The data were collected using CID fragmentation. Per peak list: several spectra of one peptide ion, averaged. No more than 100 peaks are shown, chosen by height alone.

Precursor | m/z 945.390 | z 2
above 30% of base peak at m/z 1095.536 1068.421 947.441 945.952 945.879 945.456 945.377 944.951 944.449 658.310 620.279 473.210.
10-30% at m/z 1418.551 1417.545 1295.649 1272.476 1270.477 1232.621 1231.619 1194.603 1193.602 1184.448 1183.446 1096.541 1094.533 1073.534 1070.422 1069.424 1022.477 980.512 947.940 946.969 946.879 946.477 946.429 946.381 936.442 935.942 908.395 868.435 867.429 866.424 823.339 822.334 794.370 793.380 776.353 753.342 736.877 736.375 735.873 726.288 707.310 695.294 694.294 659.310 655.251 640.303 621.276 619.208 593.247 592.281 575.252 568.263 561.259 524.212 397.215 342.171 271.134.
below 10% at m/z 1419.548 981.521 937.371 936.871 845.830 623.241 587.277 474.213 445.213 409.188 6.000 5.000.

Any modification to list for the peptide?
Negative.

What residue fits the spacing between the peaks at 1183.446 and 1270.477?
Subtraction gives 87.031, which matches the residue mass of serine (S) (87.032).

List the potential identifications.
AQAAMFSDPNMAMDMMK (very high)

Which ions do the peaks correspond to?
y3+ (409.188), y4+ (524.212), y5+ (655.251), y6+ (726.288), y9+ (1068.421), y10+ (1183.446), y11+ (1270.477), y12+ (1417.545), y15++ (845.830), b3+ (271.134), b4+ (342.171), b5+ (473.210), b6+ (620.279), b7+ (707.310), b8+ (822.334), a5+ (445.213), a6+ (592.281), precursor-NH3++ (936.871), precursor++ (945.377), b5+ isotope (474.213), b6+ isotope (621.276), b8+ isotope (823.339), precursor-NH3++ isotope (937.371), precursor++ isotope (945.879), precursor++ 2nd isotope (946.381), precursor++ 3rd isotope (946.879), y9+ isotope (1069.424), y9+ 2nd isotope (1070.422), y10+ isotope (1184.448), y12+ isotope (1418.551), y12+ 2nd isotope (1419.548)

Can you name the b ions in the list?
b3, b4, b5, b6, b7 and b8.

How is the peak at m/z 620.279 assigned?
You are looking at b6+ at m/z 620.279, which corresponds to the first 6 residues (AQAAMF), charge 1+.

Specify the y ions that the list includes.
y3, y4, y5, y6, y9, y10, y11, y12 and y15.